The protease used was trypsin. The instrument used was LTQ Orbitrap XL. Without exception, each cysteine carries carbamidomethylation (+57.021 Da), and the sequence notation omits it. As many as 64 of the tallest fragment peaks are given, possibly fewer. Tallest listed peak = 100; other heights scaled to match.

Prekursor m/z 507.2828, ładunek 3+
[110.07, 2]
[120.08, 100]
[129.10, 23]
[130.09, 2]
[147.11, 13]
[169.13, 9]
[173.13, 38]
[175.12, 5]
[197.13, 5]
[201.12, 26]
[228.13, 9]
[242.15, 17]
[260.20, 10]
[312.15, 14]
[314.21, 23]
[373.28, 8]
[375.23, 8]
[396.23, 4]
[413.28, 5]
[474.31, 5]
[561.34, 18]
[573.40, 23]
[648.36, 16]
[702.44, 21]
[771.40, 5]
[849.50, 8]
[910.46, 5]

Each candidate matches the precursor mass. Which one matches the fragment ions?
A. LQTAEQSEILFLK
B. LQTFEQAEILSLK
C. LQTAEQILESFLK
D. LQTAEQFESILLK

Option: D; peptide: LQTAEQFESILLK.

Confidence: 0.99
Identified fragments: 147.11 y1, 260.20 y2, 373.28 y3, 573.40 y5, 702.44 y6, 849.50 y7, 242.15 b2, 129.10 y1-H2O, 130.09 y1-NH3, 396.23 b4-H2O, 120.08 imm. F
Probably mixed in: TVLVPVDFSSVSLR/3 at m/z 506.96, with 175.12 y1, 201.12 b2, 314.21 b3, 375.23 y3, 413.28 b4, 561.34 y5, 648.36 y6, 910.46 y8